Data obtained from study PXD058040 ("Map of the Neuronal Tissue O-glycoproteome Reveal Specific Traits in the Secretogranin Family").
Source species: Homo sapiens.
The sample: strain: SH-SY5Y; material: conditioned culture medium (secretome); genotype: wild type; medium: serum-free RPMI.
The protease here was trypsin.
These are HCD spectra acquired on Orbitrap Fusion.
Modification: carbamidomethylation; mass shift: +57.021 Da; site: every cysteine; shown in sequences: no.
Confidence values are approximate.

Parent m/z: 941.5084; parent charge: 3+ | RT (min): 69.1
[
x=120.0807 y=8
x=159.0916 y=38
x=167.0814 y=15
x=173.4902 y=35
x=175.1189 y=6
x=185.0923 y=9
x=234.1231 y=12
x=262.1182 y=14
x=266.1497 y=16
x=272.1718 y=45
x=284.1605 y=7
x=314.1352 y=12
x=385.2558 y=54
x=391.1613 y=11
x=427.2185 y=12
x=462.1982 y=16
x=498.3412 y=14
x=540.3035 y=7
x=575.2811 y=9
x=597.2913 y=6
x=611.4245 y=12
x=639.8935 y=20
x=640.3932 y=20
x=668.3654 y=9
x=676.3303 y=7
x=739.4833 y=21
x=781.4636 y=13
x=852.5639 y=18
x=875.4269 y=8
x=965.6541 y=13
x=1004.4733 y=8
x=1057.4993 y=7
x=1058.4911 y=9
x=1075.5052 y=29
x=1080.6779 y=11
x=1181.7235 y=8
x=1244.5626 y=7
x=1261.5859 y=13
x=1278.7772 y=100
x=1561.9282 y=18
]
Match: NFEALTQAEAWPSVPTDLLQLLLPR
Conf.: 99%
Modifications: none
Error: +0.7 ppm
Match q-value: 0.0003
From protein: Galectin-3-binding protein (LGALS3BP, Q08380)
Observed mass: 2821.503 Da
Residues whose order the peaks leave open: N1-F2, Q7-A8, P12-V14
Assigned peaks: {"y11": 1278.7772, "y3": 385.2558, "y2": 272.1718, "imm(W)": 159.0916, "b10": 1075.5052, "y6": 739.4833, "y11++ isotope": 640.3932, "y11++": 639.8935, "y7": 852.5639, "y14": 1561.9282, "b4": 462.1982, "internal PSV-H2O": 266.1497, "internal PS-H2O": 167.0814, "b2": 262.1182, "y4": 498.3412, "b11": 1261.5859, "y8": 965.6541, "y14++": 781.4636, "y5": 611.4245, "internal PTD": 314.1352, "a2": 234.1231, "internal PTDL": 427.2185, "b3": 391.1613, "y9": 1080.6779, "b5": 575.2811, "internal PTDLLQ": 668.3654, "internal PS": 185.0923, "b9": 1004.4733, "b8": 875.4269, "y10": 1181.7235, "imm(F)": 120.0807, "internal PSV": 284.1605, "b6": 676.3303, "internal PTDLL": 540.3035, "b10-H2O": 1057.4993, "b11-NH3": 1244.5626, "internal PSVPTD": 597.2913, "y1": 175.1189}